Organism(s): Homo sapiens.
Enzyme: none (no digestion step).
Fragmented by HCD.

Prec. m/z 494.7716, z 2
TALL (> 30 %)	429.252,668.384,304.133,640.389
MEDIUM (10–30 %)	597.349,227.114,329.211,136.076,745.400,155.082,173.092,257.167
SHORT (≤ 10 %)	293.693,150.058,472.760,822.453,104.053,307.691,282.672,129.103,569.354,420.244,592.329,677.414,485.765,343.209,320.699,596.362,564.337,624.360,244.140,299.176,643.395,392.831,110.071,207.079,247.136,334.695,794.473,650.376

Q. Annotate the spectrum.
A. b6-NH3 (668.384) | y3 (304.133) | b5-NH3 (597.349) | b2-NH3 (227.114) | y7 (745.400) | int PG (155.082) | int TA (173.092) | b4²⁺ (257.167) | y1 (150.058) | b8-NH3 (822.453) | imm M (104.053) | b5²⁺ (307.691) | b8²⁺ (420.244) | precursor-H2O²⁺ (485.765) | b6²⁺ (343.209) | b5-H2O (596.362) | b2 (244.140) | b5-NH3²⁺ (299.176) | y2 (207.079) | b6-NH3²⁺ (334.695)

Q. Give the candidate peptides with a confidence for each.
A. SRLRTAPGM
P(correct): 0.99

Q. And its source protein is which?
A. RNA-binding protein 4B (RBM4B, Q9BQ04), residues 148 to 156 (not unique: other genes encoding it, 1).

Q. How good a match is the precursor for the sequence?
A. Error in ppm: +0.3 (calculated m/z 494.7715).